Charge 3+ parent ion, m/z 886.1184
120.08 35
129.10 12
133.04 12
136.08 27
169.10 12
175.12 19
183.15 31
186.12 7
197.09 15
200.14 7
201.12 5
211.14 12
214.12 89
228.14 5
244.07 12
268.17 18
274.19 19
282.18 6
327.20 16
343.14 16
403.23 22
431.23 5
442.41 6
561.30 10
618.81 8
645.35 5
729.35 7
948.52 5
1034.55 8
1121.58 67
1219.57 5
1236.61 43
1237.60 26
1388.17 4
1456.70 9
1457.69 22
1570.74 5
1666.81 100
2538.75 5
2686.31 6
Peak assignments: 175.12 = y1; 274.19 = y2; 403.23 = y3; 645.35 = y5; 1034.55 = y9; 1121.58 = y10; 561.30 = y10^2; 1236.61 = y11; 618.81 = y11^2; 1456.70 = y13; 1666.81 = y15; 214.12 = b2; 327.20 = b3; 1219.57 = y11-NH3; 197.09 = b2-NH3; 186.12 = a2; 183.15 = PL-CO internal; 200.14 = NI-CO internal; 201.12 = TV internal; 211.14 = PL internal; 228.14 = NI internal; 268.17 = PLG internal; 431.23 = PLGY internal; 120.08 = F immonium; 133.04 = C(cam) immonium; 136.08 = Y immonium
ID: VNIC[+57.0215]TVVGFPLGYN[+0.9840]SSSSKLEEVR (90%)
Elemental formula: C116H186N30O39S | Calculated mass: 2655.3214 Da | Precursor error: +4.5 ppm | Cleavages seen: 11 of 23 | Protein: Deoxyribose-phosphate aldolase (deoC, A0AAE6IUU8) | Position in protein: 57-80 | Measured neutral mass: 2655.333 Da | Order not fixed by the main ion series: V1-N2, C4-F9, P10-L11, G12-Y13, S16-K19, L20-E21

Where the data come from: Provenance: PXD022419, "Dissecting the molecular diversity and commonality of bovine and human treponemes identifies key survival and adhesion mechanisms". The sample: material: cell pellet. For digestion, trypsin was used. Analysis was carried out on Q Exactive.